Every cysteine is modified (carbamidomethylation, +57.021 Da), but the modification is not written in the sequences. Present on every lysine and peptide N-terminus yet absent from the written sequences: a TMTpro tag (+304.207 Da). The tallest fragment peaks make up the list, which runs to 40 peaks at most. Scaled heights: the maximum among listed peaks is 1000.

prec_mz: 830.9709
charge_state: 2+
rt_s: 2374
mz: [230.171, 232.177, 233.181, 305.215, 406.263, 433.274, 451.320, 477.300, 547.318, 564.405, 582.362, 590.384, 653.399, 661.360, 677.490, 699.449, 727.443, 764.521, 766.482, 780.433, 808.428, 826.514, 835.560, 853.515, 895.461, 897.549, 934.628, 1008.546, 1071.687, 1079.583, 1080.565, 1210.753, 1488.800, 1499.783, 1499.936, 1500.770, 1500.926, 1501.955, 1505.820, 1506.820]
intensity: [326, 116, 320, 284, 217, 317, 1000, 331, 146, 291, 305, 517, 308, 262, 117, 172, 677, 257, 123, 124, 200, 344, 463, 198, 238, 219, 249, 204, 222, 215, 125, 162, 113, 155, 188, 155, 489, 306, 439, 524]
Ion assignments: 451.320 y1+ +K, 582.362 y2+ +M, 653.399 y3+ +A, 766.482 y4+ +L, 853.515 y5+ +S, 433.274 b1+ +Q, 547.318 b2+ +N, 661.360 b3+ +N, 808.428 b4+ +F, 895.461 b5+ +S, 1008.546 b6+ +L, 1079.583 b7+ +A, 780.433 a4+, 305.215 tag ion
Proposed sequence: QNNFSLAMK
Est. probability: 0.99
Chemical formula: C61[13C]14H123N15[15N]4O20S; Monoisotopic mass: 1659.9264 Da; Precursor error: +0.5 ppm; Matched intensity: 34%; Bond coverage: 8 of 8; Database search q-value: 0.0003; Protein: DNA-dependent protein kinase catalytic subunit (PRKDC, P78527)

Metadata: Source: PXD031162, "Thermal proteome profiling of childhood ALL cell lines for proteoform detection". Material from Homo sapiens was analysed. The sample: material: cells; health: childhood B cell precursor acute lymphoblastic leukemia; extract: soluble protein after heat treatment; fraction: 57. Proteolytic enzyme: trypsin. The fragmentation method was HCD, and the measurements were made on Q Exactive HF.